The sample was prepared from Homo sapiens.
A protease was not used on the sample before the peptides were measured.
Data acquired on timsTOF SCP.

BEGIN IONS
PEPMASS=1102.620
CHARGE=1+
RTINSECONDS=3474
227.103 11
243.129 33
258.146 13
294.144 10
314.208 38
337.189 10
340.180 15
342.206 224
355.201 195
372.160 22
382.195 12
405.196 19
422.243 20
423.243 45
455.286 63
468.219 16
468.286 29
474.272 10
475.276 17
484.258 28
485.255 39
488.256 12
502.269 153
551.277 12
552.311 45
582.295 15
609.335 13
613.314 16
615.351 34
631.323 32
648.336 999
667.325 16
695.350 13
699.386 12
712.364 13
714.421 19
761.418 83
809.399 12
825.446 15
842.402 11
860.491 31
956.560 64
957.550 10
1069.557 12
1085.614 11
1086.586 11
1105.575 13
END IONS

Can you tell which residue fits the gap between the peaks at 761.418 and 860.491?
It works out to 99.073, which fits valine (V) (residue mass 99.068).

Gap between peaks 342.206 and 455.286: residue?
Taking the difference yields 113.080, in agreement with leucine or isoleucine (L/I), residue mass 113.084.

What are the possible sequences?
* [+42.0106]-SLVIPEKFQ (confident)

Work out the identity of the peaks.
227.103 [int PE] | 243.129 [b2] | 258.146 [int EK] | 294.144 [y2] | 314.208 [a3] | 337.189 [int PEK-18] | 342.206 [b3] | 355.201 [int PEK] | 422.243 [y3] | 455.286 [b4] | 468.286 [int IPEK] | 502.269 [int PEKF] | 551.277 [y4] | 631.323 [y5-17] | 648.336 [y5] | 761.418 [y6] | 860.491 [y7] | 956.560 [b8] | 957.550 [b8 M+1] | 1085.614 [prec-17]

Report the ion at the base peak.
The annotation at m/z 648.336 is y5, which stands for the last 5 residues (PEKFQ), charge 1+.